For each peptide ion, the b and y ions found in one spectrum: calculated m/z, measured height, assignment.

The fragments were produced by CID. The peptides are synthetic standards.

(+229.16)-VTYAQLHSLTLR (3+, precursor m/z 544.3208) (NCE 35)
pic 175.119 intensité 80 y1
pic 288.203 intensité 40 y2
pic 329.239 intensité 40 b1
pic 363.716 intensité 470 y6^2
pic 389.251 intensité 100 y3
pic 420.259 intensité 110 y7^2
pic 430.286 intensité 80 b2
pic 484.288 intensité 20 y8^2
pic 502.335 intensité 250 y4
pic 519.806 intensité 70 y9^2
pic 521.798 intensité 420 b7^2
pic 565.314 intensité 250 b8^2
pic 589.367 intensité 999 y5
pic 593.350 intensité 360 b3
pic 601.338 intensité 20 y10^2
pic 621.856 intensité 50 b9^2
pic 651.862 intensité 50 y11^2
pic 664.387 intensité 320 b4
pic 672.380 intensité 140 b10^2
pic 726.426 intensité 769 y6
pic 728.922 intensité 170 b11^2
pic 792.445 intensité 639 b5
pic 839.510 intensité 170 y7
pic 905.529 intensité 480 b6
pic 967.568 intensité 20 y8

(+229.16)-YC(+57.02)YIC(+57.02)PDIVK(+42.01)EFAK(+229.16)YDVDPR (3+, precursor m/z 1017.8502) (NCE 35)
pic 393.234 intensité 30 b1
pic 486.267 intensité 40 y4
pic 553.264 intensité 50 b2
pic 601.294 intensité 20 y5
pic 670.364 intensité 20 y9^2
pic 716.328 intensité 100 b3
pic 734.885 intensité 20 y10^2
pic 764.357 intensité 30 y6
pic 792.394 intensité 20 b10^2
pic 819.938 intensité 10 y11^2
pic 829.412 intensité 200 b4
pic 856.915 intensité 20 b11^2
pic 869.472 intensité 20 y12^2
pic 926.014 intensité 60 y13^2
pic 930.449 intensité 20 b12^2
pic 965.968 intensité 40 b13^2
pic 983.528 intensité 30 y14^2
pic 989.442 intensité 240 b5
pic 1032.054 intensité 20 y15^2
pic 1086.495 intensité 20 b6
pic 1112.069 intensité 50 y16^2
pic 1121.615 intensité 20 y7
pic 1144.597 intensité 280 b14^2
pic 1168.612 intensité 40 y17^2
pic 1192.652 intensité 20 y8
pic 1201.522 intensité 230 b7
pic 1226.128 intensité 190 b15^2
pic 1250.143 intensité 20 y18^2
pic 1283.642 intensité 999 b16^2
pic 1314.606 intensité 90 b8
pic 1330.159 intensité 50 y19^2
pic 1333.176 intensité 80 b17^2
pic 1339.721 intensité 30 y9
pic 1390.689 intensité 70 b18^2
pic 1413.674 intensité 90 b9
pic 1439.216 intensité 20 b19^2
pic 1468.763 intensité 20 y10
pic 1583.780 intensité 30 b10
pic 1712.823 intensité 40 b11
pic 1737.937 intensité 10 y12
pic 1859.891 intensité 20 b12
pic 1930.928 intensité 20 b13

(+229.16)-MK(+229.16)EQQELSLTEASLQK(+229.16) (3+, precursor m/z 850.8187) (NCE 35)
pic 359.738 intensité 20 b2^2
pic 361.211 intensité 10 b1
pic 376.276 intensité 220 y1
pic 424.259 intensité 50 b3^2
pic 488.289 intensité 50 b4^2
pic 503.293 intensité 40 y7^2
pic 504.334 intensité 470 y2
pic 552.318 intensité 90 b5^2
pic 603.351 intensité 50 y9^2
pic 616.839 intensité 230 b6^2
pic 617.418 intensité 500 y3
pic 659.893 intensité 40 y10^2
pic 673.381 intensité 340 b7^2
pic 704.450 intensité 569 y4
pic 716.897 intensité 569 b8^2
pic 718.469 intensité 40 b2
pic 773.439 intensité 440 b9^2
pic 775.488 intensité 440 y5
pic 823.963 intensité 559 b10^2
pic 888.484 intensité 709 b11^2
pic 904.530 intensité 260 y6
pic 924.003 intensité 999 b12^2
pic 967.519 intensité 310 b13^2
pic 975.570 intensité 30 b4
pic 1005.578 intensité 430 y7
pic 1024.061 intensité 200 b14^2
pic 1088.090 intensité 450 b15^2
pic 1095.623 intensité 30 y15^2
pic 1103.628 intensité 30 b5
pic 1118.662 intensité 120 y8
pic 1205.694 intensité 180 y9
pic 1232.671 intensité 40 b6
pic 1318.778 intensité 50 y10
pic 1345.755 intensité 40 b7
pic 1432.787 intensité 30 b8
pic 1447.821 intensité 10 y11
pic 1545.871 intensité 40 b9

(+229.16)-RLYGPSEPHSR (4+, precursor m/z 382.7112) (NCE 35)
pic 166.092 intensité 10 y4^3
pic 175.119 intensité 30 y1
pic 200.109 intensité 90 y3^2
pic 248.635 intensité 799 y4^2
pic 262.151 intensité 130 y2
pic 356.672 intensité 40 y6^2
pic 360.224 intensité 70 b4^2
pic 399.210 intensité 150 y3
pic 408.750 intensité 30 b5^2
pic 422.898 intensité 30 b9^3
pic 433.709 intensité 10 y8^2
pic 452.266 intensité 120 b6^2
pic 496.263 intensité 70 y4
pic 516.787 intensité 999 b7^2
pic 565.314 intensité 40 b8^2

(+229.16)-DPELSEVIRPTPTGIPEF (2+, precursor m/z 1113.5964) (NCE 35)
pic 345.197 intensité 456 b1
pic 392.182 intensité 123 y3
pic 571.292 intensité 245 b3
pic 614.340 intensité 88 y11^2
pic 634.856 intensité 53 b9^2
pic 683.382 intensité 35 b10^2
pic 684.377 intensité 140 b4
pic 728.396 intensité 88 y13^2
pic 760.388 intensité 88 y7
pic 771.409 intensité 123 b5
pic 771.912 intensité 53 y14^2
pic 782.433 intensité 18 b12^2
pic 832.956 intensité 175 b13^2
pic 861.435 intensité 683 y8
pic 892.975 intensité 123 y16^2
pic 900.451 intensité 333 b6
pic 918.009 intensité 806 b15^2
pic 941.501 intensité 70 y17^2
pic 958.488 intensité 70 y9
pic 966.536 intensité 228 b16^2
pic 999.520 intensité 403 b7
pic 1031.057 intensité 999 b17^2
pic 1227.673 intensité 245 y11
pic 1268.705 intensité 158 b9
pic 1326.742 intensité 228 y12
pic 1455.784 intensité 53 y13
pic 1466.805 intensité 70 b11
pic 1542.816 intensité 228 y14
pic 1655.900 intensité 175 y15
pic 1721.927 intensité 53 b14
pic 1835.011 intensité 210 b15
pic 1881.996 intensité 876 y17

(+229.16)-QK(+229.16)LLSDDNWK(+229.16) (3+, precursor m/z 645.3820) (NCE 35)
pic 358.229 intensité 160 b1
pic 376.276 intensité 150 y1
pic 414.789 intensité 260 b3^2
pic 471.331 intensité 380 b4^2
pic 514.847 intensité 150 b5^2
pic 562.355 intensité 130 y2
pic 572.361 intensité 959 b6^2
pic 610.330 intensité 20 y8^2
pic 629.874 intensité 999 b7^2
pic 676.398 intensité 410 y3
pic 686.895 intensité 260 b8^2
pic 715.487 intensité 20 b2
pic 779.935 intensité 120 b9^2
pic 788.959 intensité 80 y9^2
pic 791.425 intensité 310 y4
pic 828.571 intensité 10 b3
pic 906.452 intensité 60 y5
pic 941.655 intensité 10 b4
pic 993.484 intensité 160 y6
pic 1106.568 intensité 40 y7
pic 1143.714 intensité 20 b6
pic 1219.652 intensité 20 y8
pic 1258.741 intensité 20 b7

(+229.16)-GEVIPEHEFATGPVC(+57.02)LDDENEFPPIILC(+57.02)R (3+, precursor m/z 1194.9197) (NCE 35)
pic 416.234 intensité 50 b2
pic 448.234 intensité 60 y3
pic 496.274 intensité 30 b7^2
pic 515.303 intensité 70 b3
pic 560.795 intensité 80 b8^2
pic 561.318 intensité 150 y4
pic 628.387 intensité 180 b4
pic 629.834 intensité 20 y10^2
pic 634.330 intensité 80 b9^2
pic 669.848 intensité 130 b10^2
pic 720.372 intensité 20 b11^2
pic 725.440 intensité 10 b5
pic 748.883 intensité 40 b12^2
pic 771.455 intensité 50 y6
pic 797.409 intensité 30 b13^2
pic 846.943 intensité 130 b14^2
pic 854.482 intensité 80 b6
pic 868.507 intensité 739 y7
pic 926.959 intensité 60 b15^2
pic 945.940 intensité 10 y15^2
pic 983.501 intensité 70 b16^2
pic 991.541 intensité 70 b7
pic 995.474 intensité 10 y16^2
pic 1015.576 intensité 180 y8
pic 1041.014 intensité 190 b17^2
pic 1044.000 intensité 30 y17^2
pic 1072.511 intensité 70 y18^2
pic 1098.528 intensité 170 b18^2
pic 1120.584 intensité 80 b8
pic 1123.035 intensité 40 y19^2
pic 1144.618 intensité 70 y9
pic 1158.554 intensité 120 y20^2
pic 1163.049 intensité 170 b19^2
pic 1220.070 intensité 70 b20^2
pic 1258.661 intensité 60 y10
pic 1267.652 intensité 60 b9
pic 1284.592 intensité 290 b21^2
pic 1296.609 intensité 20 y22^2
pic 1338.689 intensité 100 b10
pic 1358.126 intensité 999 b22^2
pic 1365.139 intensité 30 y23^2
pic 1387.704 intensité 80 y11
pic 1406.652 intensité 40 b23^2
pic 1439.737 intensité 70 b11
pic 1455.179 intensité 20 b24^2
pic 1478.186 intensité 100 y25^2
pic 1496.758 intensité 60 b12
pic 1502.731 intensité 120 y12
pic 1511.721 intensité 170 b25^2
pic 1568.263 intensité 140 b26^2
pic 1584.262 intensité 20 y27^2
pic 1617.758 intensité 70 y13
pic 1624.805 intensité 50 b27^2
pic 1692.879 intensité 40 b14
pic 1704.820 intensité 50 b28^2
pic 1730.842 intensité 40 y14
pic 1890.872 intensité 50 y15